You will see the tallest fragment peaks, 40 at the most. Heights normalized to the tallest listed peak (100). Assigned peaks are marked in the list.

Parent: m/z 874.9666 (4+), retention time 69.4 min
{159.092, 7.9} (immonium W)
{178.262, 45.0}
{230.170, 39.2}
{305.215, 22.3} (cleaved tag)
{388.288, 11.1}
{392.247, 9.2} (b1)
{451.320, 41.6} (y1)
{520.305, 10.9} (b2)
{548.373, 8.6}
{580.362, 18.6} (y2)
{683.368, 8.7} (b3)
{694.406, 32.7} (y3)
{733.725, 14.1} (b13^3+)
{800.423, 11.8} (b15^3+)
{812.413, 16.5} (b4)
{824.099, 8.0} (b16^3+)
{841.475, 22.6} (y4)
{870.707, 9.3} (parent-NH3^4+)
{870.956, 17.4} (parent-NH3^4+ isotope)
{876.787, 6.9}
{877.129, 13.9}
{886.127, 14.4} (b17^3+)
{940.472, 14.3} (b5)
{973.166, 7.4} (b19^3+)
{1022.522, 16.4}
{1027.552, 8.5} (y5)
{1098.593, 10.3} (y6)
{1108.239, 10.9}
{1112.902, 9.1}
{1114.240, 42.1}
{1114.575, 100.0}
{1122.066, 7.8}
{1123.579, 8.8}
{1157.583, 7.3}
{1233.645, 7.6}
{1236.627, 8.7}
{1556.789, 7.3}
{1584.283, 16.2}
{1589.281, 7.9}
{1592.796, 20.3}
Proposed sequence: [TMTpro]-SQYEQLAEQNRK[TMTpro]DAEAWFNEK[TMTpro]
ID confidence: 0.99
PTMs: a TMTpro tag on the N-terminus, a TMTpro tag on K12 and a TMTpro tag on K21
Elemental formula: C136[13C]21H241N35[15N]6O48
Error: +4.8 ppm
Bonds covered: 12 of 20
Protein: Keratin, type I cytoskeletal 10 (KRT10, P13645)
Protein positions: 323-343
Species: Homo sapiens
Order taken from the database: L6-D13, A14-E15

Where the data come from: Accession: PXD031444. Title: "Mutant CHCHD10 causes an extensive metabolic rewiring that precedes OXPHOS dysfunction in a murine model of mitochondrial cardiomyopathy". The sample was obtained from Mus musculus. Sample details: material: heart. The protease here was trypsin. Instrument = Orbitrap Fusion Lumos; fragmentation = HCD.